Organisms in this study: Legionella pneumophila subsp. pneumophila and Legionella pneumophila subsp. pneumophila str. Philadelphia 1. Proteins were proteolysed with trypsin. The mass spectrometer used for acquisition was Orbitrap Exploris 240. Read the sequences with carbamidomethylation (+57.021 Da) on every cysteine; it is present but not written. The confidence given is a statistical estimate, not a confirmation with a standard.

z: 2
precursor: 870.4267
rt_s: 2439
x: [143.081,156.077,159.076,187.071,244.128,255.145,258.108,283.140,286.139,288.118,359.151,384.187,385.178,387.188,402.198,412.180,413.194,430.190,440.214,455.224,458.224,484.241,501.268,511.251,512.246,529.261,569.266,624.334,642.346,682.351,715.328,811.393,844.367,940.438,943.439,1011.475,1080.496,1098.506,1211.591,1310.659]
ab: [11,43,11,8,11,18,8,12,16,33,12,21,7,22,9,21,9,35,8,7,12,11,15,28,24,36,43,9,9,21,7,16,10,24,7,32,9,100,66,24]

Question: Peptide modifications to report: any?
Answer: No, none.

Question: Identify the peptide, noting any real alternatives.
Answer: {"AATGEVISAEELGGAEVH": "confident"}

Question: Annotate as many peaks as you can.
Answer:
| m/z | ion |
|---|---|
| 156.077 | y1 +H |
| 255.145 | y2 +V |
| 384.187 | y3 +E |
| 455.224 | y4 +A |
| 512.246 | y5 +G |
| 569.266 | y6 +G |
| 682.351 | y7 +L |
| 811.393 | y8 +E |
| 940.438 | y9 +E |
| 1011.475 | y10 +A |
| 1098.506 | y11 +S |
| 1211.591 | y12 +I |
| 1310.659 | y13 +V |
| 143.081 | b2 +AA |
| 244.128 | b3 +T |
| 430.190 | b5 +GE |
| 529.261 | b6 +V |
| 642.346 | b7 +I |
| 1080.496 | y11-H2O |
| 283.140 | b4-H2O |
| 412.180 | b5-H2O |
| 511.251 | b6-H2O |
| 624.334 | b7-H2O |
| 402.198 | a5 |
| 501.268 | a6 |
| 159.076 | internal-TG |
| 187.071 | internal-GE |
| 258.108 | internal-GAE |
| 286.139 | internal-GEV |
| 288.118 | internal-TGE |
| 387.188 | internal-TGEV |